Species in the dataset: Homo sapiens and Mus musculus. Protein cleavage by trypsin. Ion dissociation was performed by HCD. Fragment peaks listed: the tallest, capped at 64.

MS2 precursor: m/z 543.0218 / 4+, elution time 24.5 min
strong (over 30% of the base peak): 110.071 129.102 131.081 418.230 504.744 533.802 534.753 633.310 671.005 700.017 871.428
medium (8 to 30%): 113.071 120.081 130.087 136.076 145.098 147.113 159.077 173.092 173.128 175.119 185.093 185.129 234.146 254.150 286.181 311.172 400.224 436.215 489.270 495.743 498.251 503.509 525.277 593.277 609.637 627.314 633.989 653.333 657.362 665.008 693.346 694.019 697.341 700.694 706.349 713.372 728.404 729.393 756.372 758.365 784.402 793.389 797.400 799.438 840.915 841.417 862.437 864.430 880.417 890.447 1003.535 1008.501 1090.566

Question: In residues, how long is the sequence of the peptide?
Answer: It contains 21 residues.

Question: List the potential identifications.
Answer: ASLASRYDSPLHSASHAPSSK (99%)

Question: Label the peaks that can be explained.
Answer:
| m/z | ion |
|---|---|
| 110.071 | immonium H |
| 129.102 | y1-H2O |
| 130.087 | y1-NH3 |
| 131.081 | a2 |
| 136.076 | immonium Y |
| 147.113 | y1 |
| 159.077 | b2 |
| 185.093 | int(SP) |
| 185.129 | int(LA) |
| 234.146 | y2 |
| 254.150 | b3-H2O |
| 400.224 | y4-H2O |
| 418.230 | y4 |
| 436.215 | y9^2+ |
| 489.270 | y5 |
| 495.743 | y10-H2O^2+ |
| 503.509 | y19^4+ |
| 504.744 | y10^2+ |
| 609.637 | y17^3+ |
| 633.310 | y18^3+ |
| 653.333 | y13^2+ |
| 671.005 | y19^3+ |
| 693.346 | b13^2+ |
| 700.017 | y20^3+ |
| 784.402 | y8 |
| 840.915 | b16^2+ |
| 841.417 | b16^2+ isotope |
| 864.430 | b8 |
| 871.428 | y9 |
| 1008.501 | y10 |